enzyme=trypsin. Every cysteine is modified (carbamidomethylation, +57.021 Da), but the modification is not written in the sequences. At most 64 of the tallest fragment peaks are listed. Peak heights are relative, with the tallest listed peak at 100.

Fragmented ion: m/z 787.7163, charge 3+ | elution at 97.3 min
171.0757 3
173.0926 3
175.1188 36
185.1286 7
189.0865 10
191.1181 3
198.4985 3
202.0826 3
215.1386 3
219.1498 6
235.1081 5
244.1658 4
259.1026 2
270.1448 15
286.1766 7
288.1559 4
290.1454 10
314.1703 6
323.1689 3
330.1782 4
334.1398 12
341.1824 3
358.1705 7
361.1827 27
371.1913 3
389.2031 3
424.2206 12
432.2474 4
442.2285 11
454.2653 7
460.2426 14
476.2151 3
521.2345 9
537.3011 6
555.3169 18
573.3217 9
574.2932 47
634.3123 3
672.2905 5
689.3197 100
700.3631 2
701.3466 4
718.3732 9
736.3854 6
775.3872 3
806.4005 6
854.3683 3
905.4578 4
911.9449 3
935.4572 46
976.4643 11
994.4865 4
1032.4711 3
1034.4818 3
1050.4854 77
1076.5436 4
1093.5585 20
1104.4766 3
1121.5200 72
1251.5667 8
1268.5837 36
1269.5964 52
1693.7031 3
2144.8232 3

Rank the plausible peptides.
1) TSVTALYGSNVFAN[Deamidated]FVDNVADR (99%)

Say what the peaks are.
- 171.0757: b2-18
- 173.0926: int(TA)
- 175.1188: y1
- 185.1286: int(AL)
- 189.0865: b2
- 202.0826: int(SN)
- 259.1026: int(GSN)
- 270.1448: b3-18
- 286.1766: int(TAL)
- 288.1559: b3
- 290.1454: y2
- 334.1398: int(FAN[Deamidated])
- 358.1705: int(GSNV)
- 361.1827: y3
- 371.1913: b4-18
- 389.2031: b4
- 432.2474: a5
- 442.2285: b5-18
- 460.2426: b5
- 476.2151: int(FVDN)
- 555.3169: b6-18
- 573.3217: b6
- 574.2932: y5
- 672.2905: y6-17
- 689.3197: y6
- 718.3732: b7-18
- 736.3854: b7
- 935.4572: y8
- 976.4643: b10-18
- 994.4865: b10
- 1032.4711: y9-18
- 1050.4854: y9
- 1093.5585: b11
- 1121.5200: y10
- 1251.5667: y11-17
- 1268.5837: y11
- 1269.5964: y11 isotope

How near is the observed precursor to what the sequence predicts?
Error -0.6 ppm vs. calculated m/z 787.7168.

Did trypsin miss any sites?
Zero missed sites.